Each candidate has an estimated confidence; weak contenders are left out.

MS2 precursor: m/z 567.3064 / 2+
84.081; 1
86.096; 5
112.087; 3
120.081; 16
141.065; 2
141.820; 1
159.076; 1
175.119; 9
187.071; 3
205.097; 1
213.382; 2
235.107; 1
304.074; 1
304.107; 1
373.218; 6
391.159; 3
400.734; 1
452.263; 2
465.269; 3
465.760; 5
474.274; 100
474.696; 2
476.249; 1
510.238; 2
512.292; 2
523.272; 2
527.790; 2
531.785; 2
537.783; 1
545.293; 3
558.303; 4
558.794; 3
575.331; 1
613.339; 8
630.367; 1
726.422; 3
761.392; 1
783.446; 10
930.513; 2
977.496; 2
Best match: ADFGITRPTR
P(correct): 50%
Also possible: ADFGLTRPTR, 50%
The sequence fits with Ile and with Leu.
Observed mass: 1132.598 Da
What each peak is (top candidate): 86.096 is imm. L/I; 112.087 is imm. R-NH3; 120.081 is imm. F; 159.076 is a2; 175.119 is y1; 187.071 is b2; 205.097 is FG internal; 373.218 is y3; 391.159 is b4; 400.734 is y7++; 465.269 is y8-H2O++; 465.760 is y8-NH3++; 474.274 is y8++; 512.292 is y4-NH3; 523.272 is y9-NH3++; 531.785 is y9++; 558.303 is precursor-H2O++; 558.794 is precursor-NH3++; 613.339 is y5-NH3; 630.367 is y5; 726.422 is y6-NH3; 761.392 is b7; 783.446 is y7-NH3; 930.513 is y8-NH3

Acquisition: The sample is from Maribacter sp. MAR_2009_72. Sample details: strain: MAR_2009_72 (DSM 29384); material: cells; medium: HaHa_100V with 0.3 g/L casamino acids; treatment: galactose; dose: 2 g/L; time: harvest at OD600 0.25. Cleaved with trypsin. Instrument = Q Exactive HF; fragmentation = HCD.